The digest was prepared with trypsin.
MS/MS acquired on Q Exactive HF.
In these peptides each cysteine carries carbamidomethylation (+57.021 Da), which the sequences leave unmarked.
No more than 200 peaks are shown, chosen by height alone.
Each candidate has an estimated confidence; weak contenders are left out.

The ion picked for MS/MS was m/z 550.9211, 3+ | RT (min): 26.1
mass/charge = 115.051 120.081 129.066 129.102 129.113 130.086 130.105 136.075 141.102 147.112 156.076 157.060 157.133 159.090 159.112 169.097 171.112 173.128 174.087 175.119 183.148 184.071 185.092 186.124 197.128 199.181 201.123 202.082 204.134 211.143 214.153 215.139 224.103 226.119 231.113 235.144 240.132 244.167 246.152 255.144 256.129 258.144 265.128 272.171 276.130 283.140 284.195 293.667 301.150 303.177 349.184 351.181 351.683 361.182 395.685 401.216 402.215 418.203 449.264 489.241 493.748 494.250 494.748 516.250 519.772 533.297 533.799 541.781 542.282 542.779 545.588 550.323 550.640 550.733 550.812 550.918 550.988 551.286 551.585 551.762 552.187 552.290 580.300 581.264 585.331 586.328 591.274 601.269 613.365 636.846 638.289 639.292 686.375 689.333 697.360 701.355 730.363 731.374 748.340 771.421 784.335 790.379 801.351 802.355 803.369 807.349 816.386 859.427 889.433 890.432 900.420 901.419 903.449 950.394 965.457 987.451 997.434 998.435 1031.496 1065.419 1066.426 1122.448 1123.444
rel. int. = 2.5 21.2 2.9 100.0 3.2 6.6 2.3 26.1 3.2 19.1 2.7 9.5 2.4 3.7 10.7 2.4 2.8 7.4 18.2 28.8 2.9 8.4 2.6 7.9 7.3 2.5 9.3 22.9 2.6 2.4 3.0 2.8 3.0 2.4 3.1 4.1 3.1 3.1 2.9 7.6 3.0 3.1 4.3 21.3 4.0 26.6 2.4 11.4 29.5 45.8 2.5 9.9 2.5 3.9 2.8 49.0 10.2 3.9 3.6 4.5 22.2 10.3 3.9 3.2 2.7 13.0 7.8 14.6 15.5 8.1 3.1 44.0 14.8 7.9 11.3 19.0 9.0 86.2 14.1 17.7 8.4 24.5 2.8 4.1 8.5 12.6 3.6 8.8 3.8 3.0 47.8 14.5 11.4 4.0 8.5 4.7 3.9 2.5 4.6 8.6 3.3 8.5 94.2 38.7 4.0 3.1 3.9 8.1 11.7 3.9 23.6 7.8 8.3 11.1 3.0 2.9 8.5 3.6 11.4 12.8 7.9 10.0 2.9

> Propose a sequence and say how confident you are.
WREEFSDDGKPER (confident)

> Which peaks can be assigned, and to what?
175.119 = y1 +R; 401.216 = y3 +PE; 586.328 = y5 +GK; 293.667 = y5++; 701.355 = y6 +D; 351.181 = y6++; 816.386 = y7 +D; 601.269 = b4; 748.340 = b5 +F; 950.394 = b7 +SD; 1065.419 = b8 +D; 1122.448 = b9 +G; 581.264 = y10-H2O++; 550.918 = p+++; 120.081 = Imm-F; 129.113 = Imm-R; 159.090 = Imm-W; 351.683 = y6++ 13C; 1066.426 = b8 13C; 1123.444 = b9 13C

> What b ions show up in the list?
b4, b5, b7, b8 and b9.

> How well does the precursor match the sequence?
The calculated m/z comes out at 550.9217, for an error of -1.2 ppm.

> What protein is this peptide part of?
Another transcription unit protein (A0A7M7HGB9), residues 576 to 588.